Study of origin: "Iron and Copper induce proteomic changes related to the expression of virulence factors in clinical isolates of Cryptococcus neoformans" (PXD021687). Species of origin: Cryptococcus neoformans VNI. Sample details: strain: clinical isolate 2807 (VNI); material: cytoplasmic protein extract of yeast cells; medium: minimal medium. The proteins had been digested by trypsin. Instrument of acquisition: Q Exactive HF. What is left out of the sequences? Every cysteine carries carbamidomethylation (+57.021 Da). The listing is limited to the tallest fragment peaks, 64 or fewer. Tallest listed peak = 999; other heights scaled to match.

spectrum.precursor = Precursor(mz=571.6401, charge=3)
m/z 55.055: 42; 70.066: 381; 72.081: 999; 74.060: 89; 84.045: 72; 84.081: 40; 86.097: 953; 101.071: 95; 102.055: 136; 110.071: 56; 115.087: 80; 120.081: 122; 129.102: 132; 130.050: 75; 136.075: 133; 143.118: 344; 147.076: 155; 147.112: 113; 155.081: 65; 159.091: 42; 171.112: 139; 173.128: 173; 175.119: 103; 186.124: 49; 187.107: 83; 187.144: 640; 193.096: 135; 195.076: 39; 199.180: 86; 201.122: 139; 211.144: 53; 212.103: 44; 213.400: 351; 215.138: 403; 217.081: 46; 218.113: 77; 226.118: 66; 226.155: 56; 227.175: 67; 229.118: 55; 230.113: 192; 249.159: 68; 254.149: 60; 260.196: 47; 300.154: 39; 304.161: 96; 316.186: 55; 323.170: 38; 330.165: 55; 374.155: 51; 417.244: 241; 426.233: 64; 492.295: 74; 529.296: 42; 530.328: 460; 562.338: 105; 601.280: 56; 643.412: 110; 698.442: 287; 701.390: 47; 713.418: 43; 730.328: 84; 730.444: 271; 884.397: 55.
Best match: KEDVEEPGVSIILER
Confidence: confident, 99%
Modified residues: none | Chemical formula: C74H125N19O27 | Precursor mass error: -0.4 ppm | Matched intensity: 51% | Protein: DNA sliding clamp PCNA (CNAG_06079, J9VVL7) | Organism: Cryptococcus neoformans | Precursor neutral mass: 1711.898 Da
Ions assigned:
immonium V 72.081
immonium L/I 86.097
y4 530.328
immonium P 70.066
y6 730.444
y3 417.244
SI-CO internal 173.128
SI internal 201.122
immonium E 102.055
y5 643.412
y1 175.119
y2 304.161
II-CO internal 199.180
b6 730.328
VS internal 187.107
y9^2+ 492.295
immonium E-H2O 84.045
II internal 227.175
PG internal 155.081
PGV internal 254.149
b5 601.280
b8 884.397
VE internal 229.118
y6-NH3 713.418
immonium K-NH3 84.081